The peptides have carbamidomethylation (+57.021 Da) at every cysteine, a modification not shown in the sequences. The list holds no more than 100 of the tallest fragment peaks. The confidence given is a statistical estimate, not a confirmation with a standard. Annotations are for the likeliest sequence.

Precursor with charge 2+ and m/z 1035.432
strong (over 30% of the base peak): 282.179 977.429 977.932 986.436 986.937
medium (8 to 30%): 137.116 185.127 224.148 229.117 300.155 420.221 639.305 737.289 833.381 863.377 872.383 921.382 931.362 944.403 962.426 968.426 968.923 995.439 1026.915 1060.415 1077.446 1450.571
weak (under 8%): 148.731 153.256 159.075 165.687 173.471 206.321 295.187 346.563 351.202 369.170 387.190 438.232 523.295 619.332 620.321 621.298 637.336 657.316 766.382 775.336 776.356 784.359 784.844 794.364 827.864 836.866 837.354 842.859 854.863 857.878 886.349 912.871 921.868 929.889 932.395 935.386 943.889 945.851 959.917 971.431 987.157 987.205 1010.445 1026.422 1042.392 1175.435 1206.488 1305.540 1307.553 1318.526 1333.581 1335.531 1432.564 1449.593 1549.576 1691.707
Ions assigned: 185.127 y1 | 282.179 y2 | 737.289 y6 | 931.362 y8 | 1060.415 y9 | 1175.435 y10 | 921.382 y16 2+ | 229.117 b2 | 300.155 b3 | 387.190 b4 | 523.295 b5 | 637.336 b6 | 766.382 b7 | 1010.445 b9 | 1333.581 b12 | 351.202 y3-H3PO4 | 438.232 y4-H3PO4 | 639.305 y6-H3PO4 | 776.356 y7-H3PO4 | 833.381 y8-H3PO4 | 962.426 y9-H3PO4 | 1042.392 y9-H2O | 1077.446 y10-H3PO4 | 1206.488 y11-H3PO4 | 1335.531 y12-H3PO4 | 1449.593 y13-H3PO4 | 836.866 y15-H3PO4 2+ | 872.383 y16-H3PO4 2+ | 912.871 y16-NH3 2+ | 929.889 y17-H3PO4 2+ | 369.170 b4-H2O | 619.332 b6-H2O | 620.321 b6-NH3 | 986.436 p-H3PO4 2+ | 1026.422 p-H2O 2+ | 1026.915 p-NH3 2+ | 159.075 AS internal | 224.148 SK[Label:13C(6)15N(2)] internal | 295.187 ASK[Label:13C(6)15N(2)] internal | 837.354 y15-H3PO4 2+ iso1 | 986.937 p-H3PO4 2+ iso1
Putative IDs:
1. IDASK[Label:13C(6)15N(2)]NEEDEGHSNSS[Phospho]PR[Label:13C(6)15N(4)] (prob. 0.98)
Chemical formula: C65[13C]12H123N20[15N]6O38P
Intensity explained: 55%
Taxon: Homo sapiens
Order not shown by the fragments: I1-D2, G11-H12, S13-S16

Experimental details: The sample under study is from Homo sapiens. MS instrument: Orbitrap Fusion.